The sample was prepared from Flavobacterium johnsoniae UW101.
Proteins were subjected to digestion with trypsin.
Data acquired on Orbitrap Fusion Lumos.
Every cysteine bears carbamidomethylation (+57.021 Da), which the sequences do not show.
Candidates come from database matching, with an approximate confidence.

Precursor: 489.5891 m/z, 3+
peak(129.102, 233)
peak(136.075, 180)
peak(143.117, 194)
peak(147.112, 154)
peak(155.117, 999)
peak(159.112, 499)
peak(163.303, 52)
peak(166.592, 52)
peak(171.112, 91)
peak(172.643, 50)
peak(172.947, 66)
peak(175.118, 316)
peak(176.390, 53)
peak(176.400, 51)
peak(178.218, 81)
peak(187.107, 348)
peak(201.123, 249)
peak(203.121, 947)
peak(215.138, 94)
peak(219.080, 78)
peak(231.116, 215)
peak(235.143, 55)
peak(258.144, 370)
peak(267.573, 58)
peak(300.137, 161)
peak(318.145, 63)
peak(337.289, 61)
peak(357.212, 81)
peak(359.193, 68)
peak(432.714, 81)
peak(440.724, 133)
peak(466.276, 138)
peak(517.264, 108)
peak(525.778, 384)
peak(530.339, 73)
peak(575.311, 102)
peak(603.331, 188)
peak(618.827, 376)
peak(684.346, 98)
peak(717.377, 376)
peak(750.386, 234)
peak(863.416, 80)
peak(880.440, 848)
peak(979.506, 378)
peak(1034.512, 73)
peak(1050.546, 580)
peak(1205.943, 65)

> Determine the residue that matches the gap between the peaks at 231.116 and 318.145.
The spacing comes out at 87.029. That corresponds to serine (S), residue mass 87.032.

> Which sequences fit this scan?
VMSVAVYNHYKR
Confidence: 99%
Other contenders: none close

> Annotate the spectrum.
136.075 Y immonium; 143.117 int. VA-CO; 159.112 int. SV-CO; 171.112 int. VA; 175.118 y1; 187.107 int. SV; 203.121 a2; 219.080 int. MS; 231.116 b2; 258.144 int. SVA; 300.137 b3-H2O; 318.145 b3; 357.212 int. SVAV; 359.193 y5^2+; 440.724 y6^2+; 466.276 y3; 517.264 y8-NH3^2+; 525.778 y8^2+; 575.311 y9^2+; 603.331 y4; 618.827 y10^2+; 684.346 y11^2+; 717.377 y5; 750.386 b7; 863.416 y6-NH3; 880.440 y6; 979.506 y7; 1050.546 y8

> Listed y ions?
y1, y3, y4, y5, y6, y7, y8, y9, y10 and y11.

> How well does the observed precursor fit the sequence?
By calculation the m/z is 489.5906, which means an error of -3.1 ppm.

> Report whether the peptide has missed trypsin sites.
Yes, 1; the enzyme did not cut after K11.

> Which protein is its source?
ATP-dependent Clp protease ATP-binding subunit ClpX (clpX, A5FJ88), residues 82 to 93.